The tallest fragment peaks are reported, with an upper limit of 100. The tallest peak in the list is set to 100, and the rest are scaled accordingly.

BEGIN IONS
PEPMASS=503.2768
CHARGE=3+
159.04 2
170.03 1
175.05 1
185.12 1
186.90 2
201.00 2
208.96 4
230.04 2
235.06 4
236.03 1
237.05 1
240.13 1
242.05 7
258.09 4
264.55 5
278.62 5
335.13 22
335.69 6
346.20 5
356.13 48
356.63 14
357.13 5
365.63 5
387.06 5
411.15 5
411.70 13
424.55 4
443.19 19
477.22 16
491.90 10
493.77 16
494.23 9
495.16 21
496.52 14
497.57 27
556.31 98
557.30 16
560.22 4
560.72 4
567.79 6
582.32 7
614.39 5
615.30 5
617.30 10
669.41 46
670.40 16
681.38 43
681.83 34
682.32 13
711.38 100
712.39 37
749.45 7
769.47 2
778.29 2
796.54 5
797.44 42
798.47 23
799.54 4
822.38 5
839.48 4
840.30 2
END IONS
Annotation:
346.20	y3 +AQK
477.22	y4 +M
614.39	y5 +H
711.38	y6 +P
356.13	y6(2+)
839.48	y7 +Q
443.19	b4
556.31	b5 +L
278.62	b5(2+)
669.41	b6 +L
335.13	b6(2+)
797.44	b7 +Q
617.30	b11(2+)
681.38	b12(2+) +Q
822.38	y7-NH3
497.57	precursor-H2O(3+)
557.30	b5 isotope
670.40	b6 isotope
712.39	y6 isotope
798.47	b7 isotope
840.30	y7 isotope
Sequence: RTQGLLQPHMAQK (99%)
PTMs: none; Theoretical neutral mass: 1506.8089 Da; Cleavages seen: 9 of 12; Neutral mass: 1506.809 Da; Residues the ladder does not order: R1-G4

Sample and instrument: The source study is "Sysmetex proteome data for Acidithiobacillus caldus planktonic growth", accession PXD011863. The sample is from Acidithiobacillus caldus. Recorded for this sample: material: planktonic cells. Cleaved with trypsin. Mass spectrometer: LTQ Orbitrap Elite. Fragment masses are of low resolution, good to about 0.5 m/z.